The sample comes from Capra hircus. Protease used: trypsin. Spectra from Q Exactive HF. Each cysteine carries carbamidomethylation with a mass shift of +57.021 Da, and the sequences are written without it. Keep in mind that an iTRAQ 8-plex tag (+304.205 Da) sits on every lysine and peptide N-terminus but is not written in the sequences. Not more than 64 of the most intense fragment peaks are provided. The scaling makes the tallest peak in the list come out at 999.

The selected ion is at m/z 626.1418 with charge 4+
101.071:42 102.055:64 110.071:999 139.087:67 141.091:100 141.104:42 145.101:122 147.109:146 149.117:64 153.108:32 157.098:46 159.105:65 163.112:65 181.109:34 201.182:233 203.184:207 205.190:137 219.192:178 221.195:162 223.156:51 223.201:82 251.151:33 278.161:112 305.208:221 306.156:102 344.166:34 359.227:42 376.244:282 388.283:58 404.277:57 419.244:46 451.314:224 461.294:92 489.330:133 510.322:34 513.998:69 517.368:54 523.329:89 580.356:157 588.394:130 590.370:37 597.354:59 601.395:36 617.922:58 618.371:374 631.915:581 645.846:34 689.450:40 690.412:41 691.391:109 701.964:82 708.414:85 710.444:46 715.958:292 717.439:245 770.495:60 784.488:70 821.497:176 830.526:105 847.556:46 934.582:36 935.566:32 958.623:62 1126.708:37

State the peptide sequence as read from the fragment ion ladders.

The neutral mass of the precursor (m/z 626.1418, 4+) is 2500.538 Da.

For the y series, read from the C-terminus and start from water plus a proton (19.018):
y1 451.314: +432.296 = K(+304.21)
y2 580.356: +129.042 = E
y3 708.414: +128.058 = Q
y4 821.497: +113.083 = L/I
y5 934.582: +113.085 = L/I
End of the y ladder to MH+: 1566.96 = a gap that this step does not resolve

b series, N-terminal residue first, counted from a proton (1.007):
b1 376.244: +375.237 = A with the terminal +304.21
b2 489.330: +113.086 = L/I
b3 618.371: +129.041 = E
b4 717.439: +99.068 = V
b5 830.526: +113.087 = L/I

From b 830.526, y 934.582 and the neutral mass: 737.44 = a gap that this step does not resolve

The steps fix ALEVL[gap 737.44]LLQEK, where a mass stands for residues that they leave open. Read L as L or I.

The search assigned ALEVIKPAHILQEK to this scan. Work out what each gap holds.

- K(+304.21)PAH: calculated 737.449, observed 737.44
Peptide mass: 2500.551 Da (calculated).

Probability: 0.99
Peak identities: 110.071 = H immonium | 631.915 = b6^2 | 618.371 = b3 | 715.958 = b8^2 | 376.244 = b1 | 717.439 = b4 | 451.314 = y1 | 305.208 = intact tag | 821.497 = y4 | 580.356 = y2 | 489.330 = b2 | 691.391 = y3-NH3 | 830.526 = b5 | 306.156 = int. PAH | 523.329 = b9^3 | 708.414 = y3 | 784.488 = b9^2 | 102.055 = E immonium | 101.071 = Q immonium | 689.450 = a4 | 601.395 = int. KPA | 934.582 = y5 | 251.151 = int. HI